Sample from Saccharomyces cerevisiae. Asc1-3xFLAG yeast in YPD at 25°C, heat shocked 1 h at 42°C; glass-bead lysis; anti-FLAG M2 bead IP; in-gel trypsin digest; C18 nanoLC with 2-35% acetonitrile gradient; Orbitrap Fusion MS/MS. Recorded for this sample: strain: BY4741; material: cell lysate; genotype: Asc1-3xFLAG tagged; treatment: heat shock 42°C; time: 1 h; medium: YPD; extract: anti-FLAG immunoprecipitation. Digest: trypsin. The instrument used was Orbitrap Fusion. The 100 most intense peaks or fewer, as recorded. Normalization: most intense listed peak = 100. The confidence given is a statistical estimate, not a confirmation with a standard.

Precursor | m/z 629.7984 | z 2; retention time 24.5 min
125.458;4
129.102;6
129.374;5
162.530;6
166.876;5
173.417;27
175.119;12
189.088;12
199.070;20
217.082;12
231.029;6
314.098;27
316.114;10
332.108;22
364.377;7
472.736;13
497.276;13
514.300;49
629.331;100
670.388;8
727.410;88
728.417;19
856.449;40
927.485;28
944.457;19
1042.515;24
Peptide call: DTDAEGK(+27.99)PLER, probability 0.90
Mods: formylation on K7
Elemental formula: C51H83N15O22
Matched intensity: 64%
Protein: Elongation factor 2 (EFT1, P32324)
Residues: 261-271
Matched peaks:
  175.12 y1
  514.30 y4
  670.39 y5
  727.41 y6
  856.45 y7
  927.49 y8
  1042.52 y9
  217.08 b2
  332.11 b3
  199.07 b2-H2O
  314.10 b3-H2O
  189.09 a2
  316.11 int DAE
  728.42 y6 M+1